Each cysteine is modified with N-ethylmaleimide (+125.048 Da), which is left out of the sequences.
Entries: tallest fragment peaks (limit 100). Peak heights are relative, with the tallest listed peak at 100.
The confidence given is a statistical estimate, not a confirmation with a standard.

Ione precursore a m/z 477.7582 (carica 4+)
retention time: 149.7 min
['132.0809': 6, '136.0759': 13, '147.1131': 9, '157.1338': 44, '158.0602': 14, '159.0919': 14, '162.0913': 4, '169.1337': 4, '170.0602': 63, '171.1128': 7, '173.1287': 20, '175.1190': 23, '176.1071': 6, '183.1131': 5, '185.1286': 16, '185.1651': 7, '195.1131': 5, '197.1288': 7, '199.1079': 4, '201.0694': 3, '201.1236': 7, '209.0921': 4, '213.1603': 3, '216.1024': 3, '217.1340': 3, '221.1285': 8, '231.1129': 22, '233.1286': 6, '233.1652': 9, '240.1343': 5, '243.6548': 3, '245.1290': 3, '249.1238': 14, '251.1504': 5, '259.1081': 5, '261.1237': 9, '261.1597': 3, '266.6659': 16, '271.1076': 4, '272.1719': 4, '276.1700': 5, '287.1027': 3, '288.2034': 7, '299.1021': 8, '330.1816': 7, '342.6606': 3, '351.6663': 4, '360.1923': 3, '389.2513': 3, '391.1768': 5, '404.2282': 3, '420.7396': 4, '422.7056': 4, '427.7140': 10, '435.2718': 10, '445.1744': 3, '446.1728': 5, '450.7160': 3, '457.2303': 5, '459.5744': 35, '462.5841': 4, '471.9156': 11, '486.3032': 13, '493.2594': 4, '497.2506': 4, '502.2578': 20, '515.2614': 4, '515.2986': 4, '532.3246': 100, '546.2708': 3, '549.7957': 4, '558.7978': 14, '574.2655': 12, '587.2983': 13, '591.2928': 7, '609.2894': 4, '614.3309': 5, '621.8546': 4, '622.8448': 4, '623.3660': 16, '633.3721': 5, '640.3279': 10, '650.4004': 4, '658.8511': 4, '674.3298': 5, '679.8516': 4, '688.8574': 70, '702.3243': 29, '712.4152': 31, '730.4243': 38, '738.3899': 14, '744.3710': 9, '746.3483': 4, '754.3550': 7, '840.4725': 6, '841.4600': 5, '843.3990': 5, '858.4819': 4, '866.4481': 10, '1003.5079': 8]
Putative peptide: ALFTVPYLHQDHPTLR (confidence 0.99)
Mods: none | Elemental formula: C89H134N24O23 | Calculated monoisotopic mass: 1907.0054 Da | Mass error: -0.9 ppm | Cleavages seen: 12 of 15 | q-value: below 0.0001 | From protein: Presequence protease, mitochondrial (CG3107, Q9V9E3) | Protein positions: 861-876 | Organism: Drosophila melanogaster | Order not fixed by the main ion series: A1-L2, F3-V5
Ion assignments: y_1 175.1190; y_2 288.2034; y_3 389.2513; y_4 486.3032; y_4++ 243.6548; y_5 623.3660; y_6 738.3899; y_7 866.4481; y_8 1003.5079; y_8++ 502.2578; y_9++ 558.7978; y_10++ 640.3279; y_11++ 688.8574; y_11+++ 459.5744; b_2 185.1286; y_9-H2O++ 549.7957; y_11-H2O++ 679.8516; a_2 157.1338; internal VPY 360.1923; internal PYLHQD 754.3550; Imm-Y 136.0759

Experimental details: In terms of species, the sample is from Drosophila melanogaster. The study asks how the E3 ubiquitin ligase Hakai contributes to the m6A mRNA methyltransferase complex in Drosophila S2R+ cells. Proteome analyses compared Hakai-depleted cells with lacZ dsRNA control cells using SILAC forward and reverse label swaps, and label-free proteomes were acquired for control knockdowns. Experimental condition: strain: S2R+; material: cells; genotype: control knockdown (lacZ dsRNA). Protease: trypsin. MS/MS on Q Exactive Plus, fragmentation by HCD.